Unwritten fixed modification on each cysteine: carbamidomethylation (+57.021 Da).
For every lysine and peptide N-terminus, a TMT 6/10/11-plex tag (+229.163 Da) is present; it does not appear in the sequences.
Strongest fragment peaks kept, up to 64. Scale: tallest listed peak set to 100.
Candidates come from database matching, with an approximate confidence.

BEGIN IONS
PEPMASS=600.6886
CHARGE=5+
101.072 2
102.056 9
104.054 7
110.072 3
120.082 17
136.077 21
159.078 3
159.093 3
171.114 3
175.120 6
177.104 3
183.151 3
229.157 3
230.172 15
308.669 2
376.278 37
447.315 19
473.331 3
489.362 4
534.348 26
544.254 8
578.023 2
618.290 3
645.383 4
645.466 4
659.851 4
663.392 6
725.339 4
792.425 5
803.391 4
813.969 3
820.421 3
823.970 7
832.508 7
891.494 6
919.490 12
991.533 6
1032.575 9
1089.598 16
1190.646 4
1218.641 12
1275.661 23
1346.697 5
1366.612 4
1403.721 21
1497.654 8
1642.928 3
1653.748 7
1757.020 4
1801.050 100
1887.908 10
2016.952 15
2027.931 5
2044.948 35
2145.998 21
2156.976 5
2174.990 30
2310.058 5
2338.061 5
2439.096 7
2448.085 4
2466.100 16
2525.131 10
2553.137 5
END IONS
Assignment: DRDGFVLGEGAGVMMLEEYESAK plus a calcium ion in place of two protons (+37.947 Da), site not determined
Chance of being right: 90%
Organism: Cupriavidus necator
Assigned peaks: 102.06 [imm(E)], 104.05 [imm(M)], 120.08 [imm(F)], 136.08 [imm(Y)], 159.08 [int. SA], 171.11 [int. LG], 230.17 [tag ion], 308.67 [b3^2], 376.28 [y1], 447.32 [y2], 534.35 [y3], 618.29 [y8^2], 645.38 [y4-H2O], 663.39 [y4], 792.43 [a5], 803.39 [b5-NH3], 820.42 [b5], 891.49 [a6], 919.49 [b6], 1032.58 [b7], 1089.60 [b8], 1190.65 [a9], 1218.64 [b9], 1275.66 [b10], 1346.70 [b11], 1366.61 [y9], 1403.72 [b12], 1497.65 [y10], 1653.75 [y12], 2016.95 [a17], 2027.93 [b17-NH3], 2044.95 [b17], 2156.98 [b18-NH3], 2310.06 [y19-NH3], 2448.09 [b20-H2O], 2466.10 [b20], 2525.13 [a21], 2553.14 [b21]

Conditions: Organism(s): Cupriavidus necator H16. The proteins were cleaved with trypsin. The instrument was Q Exactive. Multiply charged fragments may be listed at their singly charged m/z, since the data were charge-deconvoluted.